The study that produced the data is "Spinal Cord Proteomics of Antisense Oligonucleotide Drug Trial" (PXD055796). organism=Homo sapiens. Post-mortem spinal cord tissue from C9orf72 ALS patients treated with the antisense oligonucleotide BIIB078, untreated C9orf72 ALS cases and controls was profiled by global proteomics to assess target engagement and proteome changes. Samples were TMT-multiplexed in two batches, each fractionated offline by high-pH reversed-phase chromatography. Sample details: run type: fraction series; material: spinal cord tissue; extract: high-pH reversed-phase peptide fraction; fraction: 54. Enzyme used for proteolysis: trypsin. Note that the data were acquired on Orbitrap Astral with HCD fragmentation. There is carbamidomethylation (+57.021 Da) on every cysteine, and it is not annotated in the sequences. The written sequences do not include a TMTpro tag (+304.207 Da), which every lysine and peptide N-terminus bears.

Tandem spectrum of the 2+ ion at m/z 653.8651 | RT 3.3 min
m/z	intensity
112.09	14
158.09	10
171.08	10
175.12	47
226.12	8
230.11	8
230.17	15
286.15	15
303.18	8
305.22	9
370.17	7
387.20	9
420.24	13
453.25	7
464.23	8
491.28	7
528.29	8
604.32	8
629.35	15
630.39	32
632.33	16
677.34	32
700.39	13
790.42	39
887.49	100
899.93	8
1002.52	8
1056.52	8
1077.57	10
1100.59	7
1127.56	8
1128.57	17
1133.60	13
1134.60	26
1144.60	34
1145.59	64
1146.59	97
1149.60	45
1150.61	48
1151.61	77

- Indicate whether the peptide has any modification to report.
  No modifications to list.

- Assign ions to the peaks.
  175.12 y1+ +R, 303.18 y2+ +Q, 630.39 y5+ +LIT, 887.49 y8+ +AGE, 420.24 b1+ +D, 491.28 b2+ +A, 677.34 b4+ +GE, 790.42 b5+ +L, 158.09 y1-NH3+, 286.15 y2-NH3+, 387.20 y3-NH3+, 112.09 imm. R-NH3

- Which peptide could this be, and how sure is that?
  1. DAGELITQR (99%)

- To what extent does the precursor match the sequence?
  A theoretical m/z of 653.8679 puts the error at -4.3 ppm.